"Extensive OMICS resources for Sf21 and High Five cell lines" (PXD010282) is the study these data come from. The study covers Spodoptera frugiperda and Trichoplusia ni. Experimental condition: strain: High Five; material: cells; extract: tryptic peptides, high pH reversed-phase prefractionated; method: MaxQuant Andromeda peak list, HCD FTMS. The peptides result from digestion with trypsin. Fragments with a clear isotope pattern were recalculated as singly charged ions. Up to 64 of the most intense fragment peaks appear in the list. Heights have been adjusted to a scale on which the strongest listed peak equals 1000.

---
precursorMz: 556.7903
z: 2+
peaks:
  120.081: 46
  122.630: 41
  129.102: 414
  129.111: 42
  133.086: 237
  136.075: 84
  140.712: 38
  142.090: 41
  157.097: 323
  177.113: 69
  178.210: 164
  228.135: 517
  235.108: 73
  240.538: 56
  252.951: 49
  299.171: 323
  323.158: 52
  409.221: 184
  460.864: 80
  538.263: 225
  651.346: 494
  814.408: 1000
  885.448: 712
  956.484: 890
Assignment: (+43.01)-IAAYIESFR (0.85)
Chemical formula: C51H77N13O15
Explained intensity: 86%
Bond coverage: 6 of 8
Precursor neutral mass: 1111.566 Da
Peak labels:
imm. F	120.081
a1	129.102
imm. Y	136.075
b1	157.097
b2	228.135
int(AY)	235.108
b3	299.171
y3	409.221
y4	538.263
y5	651.346
y6	814.408
y7	885.448
y8	956.484